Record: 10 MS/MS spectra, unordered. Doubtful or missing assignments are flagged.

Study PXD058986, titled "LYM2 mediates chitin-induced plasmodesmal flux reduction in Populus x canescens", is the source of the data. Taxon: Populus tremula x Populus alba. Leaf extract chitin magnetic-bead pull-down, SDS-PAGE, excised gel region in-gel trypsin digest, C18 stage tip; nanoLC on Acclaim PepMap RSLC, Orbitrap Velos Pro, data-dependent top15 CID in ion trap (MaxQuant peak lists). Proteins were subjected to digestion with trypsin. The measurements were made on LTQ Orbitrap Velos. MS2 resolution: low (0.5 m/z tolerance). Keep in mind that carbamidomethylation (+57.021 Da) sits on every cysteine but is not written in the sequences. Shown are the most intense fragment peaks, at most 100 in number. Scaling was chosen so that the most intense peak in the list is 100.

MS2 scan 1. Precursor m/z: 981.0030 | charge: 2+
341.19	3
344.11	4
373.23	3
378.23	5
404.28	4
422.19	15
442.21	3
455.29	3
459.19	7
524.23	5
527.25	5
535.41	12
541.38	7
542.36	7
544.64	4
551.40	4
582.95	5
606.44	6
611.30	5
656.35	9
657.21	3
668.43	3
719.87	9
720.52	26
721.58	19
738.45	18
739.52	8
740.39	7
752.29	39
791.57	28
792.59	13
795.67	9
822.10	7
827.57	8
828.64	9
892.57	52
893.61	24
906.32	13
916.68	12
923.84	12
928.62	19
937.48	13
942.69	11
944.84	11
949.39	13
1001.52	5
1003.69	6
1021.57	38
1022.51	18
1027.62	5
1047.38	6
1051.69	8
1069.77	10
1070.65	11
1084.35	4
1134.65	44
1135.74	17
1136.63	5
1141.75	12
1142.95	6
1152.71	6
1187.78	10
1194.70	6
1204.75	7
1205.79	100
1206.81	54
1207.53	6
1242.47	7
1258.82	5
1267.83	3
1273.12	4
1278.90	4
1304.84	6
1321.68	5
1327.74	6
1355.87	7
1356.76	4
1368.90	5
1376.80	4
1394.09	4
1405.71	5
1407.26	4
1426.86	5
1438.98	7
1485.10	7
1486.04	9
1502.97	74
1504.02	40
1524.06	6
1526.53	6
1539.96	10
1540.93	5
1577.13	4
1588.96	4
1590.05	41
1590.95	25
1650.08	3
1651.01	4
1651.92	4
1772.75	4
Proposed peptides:
#1 SNAVSPTVALETANALQM[Oxidation]K | 99%
Assigned peaks: 535.41 y4, 606.44 y5, 720.52 y6, 791.57 y7, 892.57 y8, 1021.57 y9, 1134.65 y10, 1205.79 y11, 1304.84 y12, 1502.97 y14, 752.29 y14++, 1590.05 y15, 795.67 y15++, 937.48 y18++, 827.57 b9, 1069.77 b11, 1355.87 b14, 1426.86 b15, 1539.96 b16, 404.28 y3-H2O, 1003.69 y9-H2O, 1187.78 y11-H2O, 928.62 y18-H2O++, 738.45 b8-H2O, 1051.69 b11-H2O, 1152.71 b12-H2O, 1650.08 b17-H2O, 1651.01 b17-NH3, 792.59 y7 iso1, 893.61 y8 iso1, 1022.51 y9 iso1, 1135.74 y10 iso1, 1206.81 y11 iso1, 1356.76 b14 iso1, 1504.02 y14 iso1, 1540.93 b16 iso1, 1590.95 y15 iso1, 1651.92 b17-NH3 iso1

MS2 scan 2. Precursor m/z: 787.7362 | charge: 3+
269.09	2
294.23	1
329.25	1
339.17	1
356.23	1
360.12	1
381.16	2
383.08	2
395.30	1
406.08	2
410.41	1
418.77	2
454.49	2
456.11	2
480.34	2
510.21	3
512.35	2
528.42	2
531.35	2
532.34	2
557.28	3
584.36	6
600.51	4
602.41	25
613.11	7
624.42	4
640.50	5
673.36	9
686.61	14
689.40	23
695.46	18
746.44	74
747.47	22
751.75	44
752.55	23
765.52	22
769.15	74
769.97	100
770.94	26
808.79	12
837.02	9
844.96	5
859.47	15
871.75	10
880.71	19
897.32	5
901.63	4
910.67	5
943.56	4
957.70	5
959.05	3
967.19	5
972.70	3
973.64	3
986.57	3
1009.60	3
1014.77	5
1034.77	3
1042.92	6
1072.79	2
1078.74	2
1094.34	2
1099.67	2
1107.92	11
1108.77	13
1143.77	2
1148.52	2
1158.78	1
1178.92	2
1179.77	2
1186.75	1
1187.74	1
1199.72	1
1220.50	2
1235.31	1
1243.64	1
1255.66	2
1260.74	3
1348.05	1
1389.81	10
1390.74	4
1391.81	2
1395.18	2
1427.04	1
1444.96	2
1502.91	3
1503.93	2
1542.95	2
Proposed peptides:
#1 SDINTAACQSVLEILGSPSSALK | 90%
Assigned peaks: 602.41 y6, 689.40 y7, 746.44 y8, 859.47 y9, 844.96 y16++, 531.35 b5, 673.36 b7, 1260.74 b12, 1389.81 b13, 695.46 b13++, 1502.91 b14, 751.75 b14++, 808.79 b15++, 837.02 b16++, 1107.92 b22++, 957.70 y19-H2O++, 686.61 b13-H2O++, 871.75 b17-H2O++ or y17-H2O++, 880.71 y17++ or b17++, 747.47 y8 iso1, 1390.74 b13 iso1, 1503.93 b14 iso1

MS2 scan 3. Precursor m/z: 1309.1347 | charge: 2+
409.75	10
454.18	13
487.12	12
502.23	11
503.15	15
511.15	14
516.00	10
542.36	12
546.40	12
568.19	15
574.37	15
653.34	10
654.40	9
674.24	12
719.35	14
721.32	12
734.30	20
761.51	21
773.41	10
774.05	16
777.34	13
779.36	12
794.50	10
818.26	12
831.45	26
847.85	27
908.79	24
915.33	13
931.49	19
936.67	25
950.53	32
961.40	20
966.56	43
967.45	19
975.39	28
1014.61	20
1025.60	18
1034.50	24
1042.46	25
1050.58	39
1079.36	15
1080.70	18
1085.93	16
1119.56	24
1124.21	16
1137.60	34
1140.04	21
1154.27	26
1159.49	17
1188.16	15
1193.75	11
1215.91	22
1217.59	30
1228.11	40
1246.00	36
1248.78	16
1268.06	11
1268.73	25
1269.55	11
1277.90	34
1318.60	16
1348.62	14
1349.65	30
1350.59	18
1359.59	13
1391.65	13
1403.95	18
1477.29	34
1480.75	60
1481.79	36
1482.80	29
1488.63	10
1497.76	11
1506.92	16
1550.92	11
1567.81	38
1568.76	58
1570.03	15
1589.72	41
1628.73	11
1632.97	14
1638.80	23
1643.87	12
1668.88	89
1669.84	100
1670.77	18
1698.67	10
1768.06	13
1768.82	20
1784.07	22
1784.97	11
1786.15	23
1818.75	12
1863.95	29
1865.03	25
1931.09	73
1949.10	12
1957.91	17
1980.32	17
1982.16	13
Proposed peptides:
#1 KSSGDVLFDTSPDTSNPDTFLVFK | 90%
Assigned peaks: 653.34 y5, 966.56 y8, 1080.70 y9, 1268.73 y11, 1480.75 y13, 1567.81 y14, 1668.88 y15, 1931.09 y17, 574.37 b6, 1050.58 b10, 1137.60 b11, 1349.65 b13, 1863.95 b18, 931.49 b9-H2O, 1119.56 b11-H2O, 1217.59 b12-NH3, 546.40 a6, 967.45 y8 iso1, 1269.55 y11 iso1, 1350.59 b13 iso1, 1481.79 y13 iso1, 1669.84 y15 iso1, 1865.03 b18 iso1

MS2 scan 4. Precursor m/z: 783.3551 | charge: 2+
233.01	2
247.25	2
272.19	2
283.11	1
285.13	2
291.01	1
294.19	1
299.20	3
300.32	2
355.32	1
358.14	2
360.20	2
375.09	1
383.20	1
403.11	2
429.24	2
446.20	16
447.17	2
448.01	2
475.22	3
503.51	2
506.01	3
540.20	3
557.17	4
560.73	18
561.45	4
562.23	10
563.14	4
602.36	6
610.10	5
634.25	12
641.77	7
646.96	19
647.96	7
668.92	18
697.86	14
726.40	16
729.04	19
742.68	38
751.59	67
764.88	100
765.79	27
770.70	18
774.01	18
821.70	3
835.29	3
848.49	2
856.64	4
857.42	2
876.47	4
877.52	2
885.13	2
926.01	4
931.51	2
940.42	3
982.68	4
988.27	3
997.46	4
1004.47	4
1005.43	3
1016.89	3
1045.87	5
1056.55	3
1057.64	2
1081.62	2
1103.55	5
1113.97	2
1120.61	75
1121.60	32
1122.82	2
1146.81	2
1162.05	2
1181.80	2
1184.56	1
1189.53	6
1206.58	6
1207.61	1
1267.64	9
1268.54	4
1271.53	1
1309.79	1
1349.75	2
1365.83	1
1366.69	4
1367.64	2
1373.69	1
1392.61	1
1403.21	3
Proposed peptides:
#1 AQVM[Oxidation]PM[Oxidation]SNLSDGQR | 99%
Assigned peaks: 360.20 y3, 475.22 y4, 562.23 y5, 876.47 y8, 1120.61 y10, 560.73 y10++, 1267.64 y11, 634.25 y11++, 1366.69 y12, 299.20 b3, 446.20 b4, 1004.47 b9, 1206.58 b11, 1103.55 y10-NH3, 1189.53 b11-NH3, 447.17 b4 iso1, 563.14 y5 iso1, 877.52 y8 iso1, 1121.60 y10 iso1, 1207.61 b11 iso1, 1268.54 y11 iso1, 1367.64 y12 iso1

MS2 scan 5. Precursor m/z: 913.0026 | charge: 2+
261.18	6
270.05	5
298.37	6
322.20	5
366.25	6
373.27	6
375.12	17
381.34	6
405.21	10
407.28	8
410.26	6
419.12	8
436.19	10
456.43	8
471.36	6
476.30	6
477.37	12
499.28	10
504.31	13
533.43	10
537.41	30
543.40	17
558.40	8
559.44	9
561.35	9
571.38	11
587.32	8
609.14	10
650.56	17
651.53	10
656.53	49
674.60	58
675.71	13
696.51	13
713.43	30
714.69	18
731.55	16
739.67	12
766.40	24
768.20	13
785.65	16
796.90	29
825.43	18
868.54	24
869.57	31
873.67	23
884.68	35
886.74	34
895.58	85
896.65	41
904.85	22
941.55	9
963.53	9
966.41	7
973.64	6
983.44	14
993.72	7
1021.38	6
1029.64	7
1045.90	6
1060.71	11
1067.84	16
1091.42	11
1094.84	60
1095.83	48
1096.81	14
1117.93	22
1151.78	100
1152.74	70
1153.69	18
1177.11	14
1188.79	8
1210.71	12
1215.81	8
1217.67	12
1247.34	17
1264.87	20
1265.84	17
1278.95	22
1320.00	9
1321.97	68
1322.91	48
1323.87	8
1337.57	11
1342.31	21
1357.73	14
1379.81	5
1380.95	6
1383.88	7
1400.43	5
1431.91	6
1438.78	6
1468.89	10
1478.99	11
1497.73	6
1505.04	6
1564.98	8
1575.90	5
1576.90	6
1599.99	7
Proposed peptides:
#1 AYLGVGLGPLSFLTNFR | 99%
Assigned peaks: 537.41 y4, 650.56 y5, 884.68 y7, 1094.84 y9, 1151.78 y10, 1264.87 y11, 1321.97 y12, 739.67 y14++, 561.35 b6, 674.60 b7, 731.55 b8, 543.40 b6-H2O, 656.53 b7-H2O, 533.43 a6, 675.71 b7 iso1, 1095.83 y9 iso1, 1152.74 y10 iso1, 1265.84 y11 iso1, 1322.91 y12 iso1

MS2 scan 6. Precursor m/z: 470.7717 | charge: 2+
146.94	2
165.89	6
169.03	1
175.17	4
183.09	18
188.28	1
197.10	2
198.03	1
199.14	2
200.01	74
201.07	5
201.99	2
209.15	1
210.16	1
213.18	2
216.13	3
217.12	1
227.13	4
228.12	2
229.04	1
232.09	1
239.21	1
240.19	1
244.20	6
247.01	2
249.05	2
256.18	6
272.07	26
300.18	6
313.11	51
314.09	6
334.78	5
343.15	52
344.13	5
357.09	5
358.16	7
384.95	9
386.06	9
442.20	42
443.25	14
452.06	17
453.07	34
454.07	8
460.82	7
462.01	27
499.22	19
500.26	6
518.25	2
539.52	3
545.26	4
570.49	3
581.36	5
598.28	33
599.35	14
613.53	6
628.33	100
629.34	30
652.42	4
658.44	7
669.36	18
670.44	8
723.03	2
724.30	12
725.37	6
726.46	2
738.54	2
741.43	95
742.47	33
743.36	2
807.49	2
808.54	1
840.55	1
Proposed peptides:
#1 AQIWVAPR | 99%
Assigned peaks: 175.17 y1, 272.07 y2, 343.15 y3, 442.20 y4, 628.33 y5, 741.43 y6, 200.01 b2, 313.11 b3, 499.22 b4, 598.28 b5, 669.36 b6, 724.30 y6-NH3, 183.09 b2-NH3, 581.36 b5-NH3, 652.42 b6-NH3, 462.01 precursor-H2O++, 443.25 y4 iso1, 500.26 b4 iso1, 599.35 b5 iso1, 629.34 y5 iso1, 670.44 b6 iso1, 725.37 y6-NH3 iso1, 742.47 y6 iso1

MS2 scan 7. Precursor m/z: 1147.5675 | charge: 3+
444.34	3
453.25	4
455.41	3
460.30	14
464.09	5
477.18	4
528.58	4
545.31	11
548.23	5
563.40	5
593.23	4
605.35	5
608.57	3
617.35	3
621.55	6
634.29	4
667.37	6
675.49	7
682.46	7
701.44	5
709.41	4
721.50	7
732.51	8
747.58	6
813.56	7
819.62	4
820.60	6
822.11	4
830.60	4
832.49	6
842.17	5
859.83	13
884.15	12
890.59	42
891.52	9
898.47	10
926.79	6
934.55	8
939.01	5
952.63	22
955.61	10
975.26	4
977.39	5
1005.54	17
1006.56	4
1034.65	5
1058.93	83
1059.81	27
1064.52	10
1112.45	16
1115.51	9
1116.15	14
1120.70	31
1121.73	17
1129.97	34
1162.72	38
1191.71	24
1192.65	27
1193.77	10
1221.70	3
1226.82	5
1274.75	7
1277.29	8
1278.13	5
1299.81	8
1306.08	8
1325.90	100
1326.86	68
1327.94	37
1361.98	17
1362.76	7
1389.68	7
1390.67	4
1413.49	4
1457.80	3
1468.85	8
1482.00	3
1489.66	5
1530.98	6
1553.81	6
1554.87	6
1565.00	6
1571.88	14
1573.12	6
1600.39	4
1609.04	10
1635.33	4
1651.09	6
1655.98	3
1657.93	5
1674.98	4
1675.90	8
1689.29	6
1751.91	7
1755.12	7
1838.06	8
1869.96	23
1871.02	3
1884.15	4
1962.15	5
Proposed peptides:
#1 VGGGPLGEGLDPIYPGGAFDPLGLADDPDAFAELK | 90%
Assigned peaks: 460.30 y4, 890.59 y8, 1005.54 y9, 1120.70 y10, 1191.71 y11, 1361.98 y13, 1571.88 y15, 1962.15 y19, 1058.93 y21++, 667.37 b8, 952.63 b11, 1162.72 b13, 1325.90 b14, 1755.12 b19, 1869.96 b20, 1457.80 y14-NH3, 1553.81 y15-H2O, 1554.87 y15-NH3, 819.62 b10-H2O, 934.55 b11-H2O, 891.52 y8 iso1, 1006.56 y9 iso1, 1121.73 y10 iso1, 1326.86 b14 iso1, 1871.02 b20 iso1

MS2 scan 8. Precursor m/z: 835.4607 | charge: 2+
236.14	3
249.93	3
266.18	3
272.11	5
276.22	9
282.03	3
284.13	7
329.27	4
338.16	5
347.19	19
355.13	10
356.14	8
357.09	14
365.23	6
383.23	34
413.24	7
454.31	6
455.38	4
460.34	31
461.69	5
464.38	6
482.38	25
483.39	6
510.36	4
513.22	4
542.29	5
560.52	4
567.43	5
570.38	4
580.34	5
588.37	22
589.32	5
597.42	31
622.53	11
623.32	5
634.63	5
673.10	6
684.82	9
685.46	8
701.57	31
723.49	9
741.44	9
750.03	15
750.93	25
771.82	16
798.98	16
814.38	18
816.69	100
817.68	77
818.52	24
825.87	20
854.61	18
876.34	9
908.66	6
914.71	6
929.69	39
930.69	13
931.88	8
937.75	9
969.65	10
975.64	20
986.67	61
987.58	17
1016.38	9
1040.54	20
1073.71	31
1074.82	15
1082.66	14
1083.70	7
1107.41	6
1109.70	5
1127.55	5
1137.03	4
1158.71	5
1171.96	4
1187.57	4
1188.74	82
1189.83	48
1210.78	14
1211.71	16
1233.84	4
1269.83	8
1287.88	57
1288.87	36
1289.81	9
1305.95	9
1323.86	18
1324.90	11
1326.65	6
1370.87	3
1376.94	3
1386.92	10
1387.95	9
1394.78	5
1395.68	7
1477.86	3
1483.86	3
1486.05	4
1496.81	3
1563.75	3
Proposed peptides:
#1 SPVVVDSGIDLQIATR | 70%
#2 SPVVVDSGIDIQIATR | 25%
Mass alone cannot separate the I and L versions.
Assigned peaks (first sequence): 276.22 y2, 347.19 y3, 460.34 y4, 588.37 y5, 701.57 y6, 816.69 y7, 929.69 y8, 986.67 y9, 1073.71 y10, 1188.74 y11, 1287.88 y12, 1386.92 y13, 1486.05 y14, 284.13 b3, 383.23 b4, 482.38 b5, 597.42 b6, 741.44 b8, 854.61 b9, 1082.66 b11, 1210.78 b12, 1323.86 b13, 1394.78 b14, 329.27 y3-H2O, 570.38 y5-H2O, 1269.83 y12-H2O, 266.18 b3-H2O, 365.23 b4-H2O, 464.38 b5-H2O, 723.49 b8-H2O, 1376.94 b14-H2O, 1477.86 b15-H2O, 454.31 a5, 969.65 b10 or y9-NH3, 483.39 b5 iso1, 589.32 y5 iso1, 930.69 y8 iso1, 987.58 y9 iso1, 1074.82 y10 iso1, 1083.70 b11 iso1, 1189.83 y11 iso1, 1288.87 y12 iso1, 1324.90 b13 iso1, 1387.95 y13 iso1

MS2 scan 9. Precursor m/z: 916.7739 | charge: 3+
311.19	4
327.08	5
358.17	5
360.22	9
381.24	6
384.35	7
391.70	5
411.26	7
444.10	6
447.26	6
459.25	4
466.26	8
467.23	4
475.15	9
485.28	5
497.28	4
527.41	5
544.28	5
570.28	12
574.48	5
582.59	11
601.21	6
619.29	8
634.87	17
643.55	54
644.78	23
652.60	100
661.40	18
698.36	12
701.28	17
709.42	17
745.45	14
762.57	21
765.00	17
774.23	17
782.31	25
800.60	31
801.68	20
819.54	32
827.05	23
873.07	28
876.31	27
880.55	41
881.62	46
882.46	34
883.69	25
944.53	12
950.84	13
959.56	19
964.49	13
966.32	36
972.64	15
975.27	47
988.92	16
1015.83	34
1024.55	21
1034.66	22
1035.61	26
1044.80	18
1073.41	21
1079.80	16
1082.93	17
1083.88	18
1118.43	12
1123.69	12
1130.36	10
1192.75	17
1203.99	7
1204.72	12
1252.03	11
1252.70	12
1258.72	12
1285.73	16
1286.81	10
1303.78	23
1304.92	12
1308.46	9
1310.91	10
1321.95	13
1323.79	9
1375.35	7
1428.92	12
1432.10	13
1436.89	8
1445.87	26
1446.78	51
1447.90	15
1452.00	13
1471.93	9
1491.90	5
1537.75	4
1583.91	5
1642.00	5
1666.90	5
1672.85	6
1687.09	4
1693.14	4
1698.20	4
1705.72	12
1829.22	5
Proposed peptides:
#1 SGGGSLEIVVSESGWPTAGGTGTSVDNAR | 99%
Assigned peaks: 360.22 y3, 574.48 y5, 661.40 y6, 762.57 y7, 819.54 y8, 1034.66 y11, 1303.78 y14, 652.60 y14++, 774.23 y16++, 975.27 y20++, 1024.55 y21++, 459.25 b6, 800.60 b9, 1445.87 b15, 1044.80 b23++, 959.56 y10-H2O, 1285.73 y14-H2O, 765.00 y16-H2O++, 873.07 y18-H2O++, 1015.83 y21-H2O++, 881.62 b10-H2O, 1035.61 b23-H2O++, 643.55 y14-H2O++ or y6-H2O, 745.45 y15++ or y7-NH3, 801.68 b9 iso1, 1286.81 y14-H2O iso1, 1304.92 y14 iso1

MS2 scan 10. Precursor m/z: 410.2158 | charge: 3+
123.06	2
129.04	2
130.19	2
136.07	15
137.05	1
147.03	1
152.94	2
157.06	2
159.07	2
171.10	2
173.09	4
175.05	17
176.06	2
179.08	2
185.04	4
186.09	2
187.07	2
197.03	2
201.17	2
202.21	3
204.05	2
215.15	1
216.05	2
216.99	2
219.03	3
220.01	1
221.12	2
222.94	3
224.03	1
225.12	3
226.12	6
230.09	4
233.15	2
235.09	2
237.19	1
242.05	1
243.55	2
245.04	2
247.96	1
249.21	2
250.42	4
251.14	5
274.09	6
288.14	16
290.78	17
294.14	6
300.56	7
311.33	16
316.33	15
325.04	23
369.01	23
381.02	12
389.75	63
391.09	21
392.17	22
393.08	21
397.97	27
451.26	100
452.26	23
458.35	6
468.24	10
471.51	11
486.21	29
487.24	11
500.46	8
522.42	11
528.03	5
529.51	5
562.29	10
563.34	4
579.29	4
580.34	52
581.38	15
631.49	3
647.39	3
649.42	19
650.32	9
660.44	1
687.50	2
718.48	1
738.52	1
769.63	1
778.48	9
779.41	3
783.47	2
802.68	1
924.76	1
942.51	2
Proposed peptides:
#1 RLESYEYIR | 99%
Assigned peaks: 175.05 y1, 288.14 y2, 451.26 y3, 226.12 y3++, 580.34 y4, 290.78 y4++, 486.21 b4, 649.42 b5, 325.04 b5++, 778.48 b6, 389.75 b6++, 157.06 y1-H2O, 562.29 y4-H2O, 468.24 b4-H2O, 316.33 b5-H2O++, 129.04 a1, 471.51 b7++ or y7-H2O++, 136.07 immonium Y, 452.26 y3 iso1, 487.24 b4 iso1, 563.34 y4-H2O iso1, 581.38 y4 iso1, 650.32 b5 iso1, 779.41 b6 iso1